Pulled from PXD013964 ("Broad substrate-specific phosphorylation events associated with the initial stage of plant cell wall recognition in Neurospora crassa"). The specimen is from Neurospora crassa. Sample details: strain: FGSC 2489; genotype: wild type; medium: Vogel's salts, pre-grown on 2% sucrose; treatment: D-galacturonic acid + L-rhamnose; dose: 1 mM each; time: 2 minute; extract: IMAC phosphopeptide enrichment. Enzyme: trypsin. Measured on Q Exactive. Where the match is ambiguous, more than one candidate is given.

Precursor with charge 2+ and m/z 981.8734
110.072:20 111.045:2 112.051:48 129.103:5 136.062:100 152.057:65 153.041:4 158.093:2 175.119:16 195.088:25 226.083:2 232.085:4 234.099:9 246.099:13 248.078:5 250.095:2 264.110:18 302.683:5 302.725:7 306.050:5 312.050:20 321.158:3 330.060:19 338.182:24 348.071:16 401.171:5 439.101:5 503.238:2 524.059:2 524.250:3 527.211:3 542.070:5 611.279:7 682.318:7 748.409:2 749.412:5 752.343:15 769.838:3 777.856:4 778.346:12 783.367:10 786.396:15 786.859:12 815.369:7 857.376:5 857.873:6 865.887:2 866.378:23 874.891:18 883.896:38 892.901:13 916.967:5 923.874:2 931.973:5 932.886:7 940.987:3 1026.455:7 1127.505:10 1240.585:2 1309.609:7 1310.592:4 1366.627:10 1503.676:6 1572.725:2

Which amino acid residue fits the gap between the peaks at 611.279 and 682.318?
The separation is 71.039, consistent with alanine (A) at residue mass 71.037.

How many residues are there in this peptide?
The peptide is 17 residues long.

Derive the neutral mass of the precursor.
1961.732 Da; that is (m/z − 1.00728) times 2.

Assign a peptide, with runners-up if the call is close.
HGS(ph)HGS(ph)LTNETASGEYR, near certain, 99%

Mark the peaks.
175.119,y1
338.182,y2
524.250,y4
611.279,y5
682.318,y6
783.367,y7
1026.455,y9
1127.505,y10
1240.585,y11
195.088,b2
158.093,y1-NH3
321.158,y2-NH3
1309.609,y12-H3PO4
1366.627,y13-H3PO4
1503.676,y14-H3PO4
752.343,y14-H3PO4 2+
264.110,b3-H3PO4
401.171,b4-H3PO4
932.886,prec-H3PO4 2+
110.072,immonium H

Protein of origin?
Transcription factor vib-1 (vib-1, Q9C2N1), residues 530 to 546.

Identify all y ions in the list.
y1, y2, y4, y5, y6, y7, y9, y10 and y11.

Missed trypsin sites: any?
No missed sites.

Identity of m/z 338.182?
At m/z 338.182 the ion is y2, which denotes the last 2 residues (YR), charge 1+.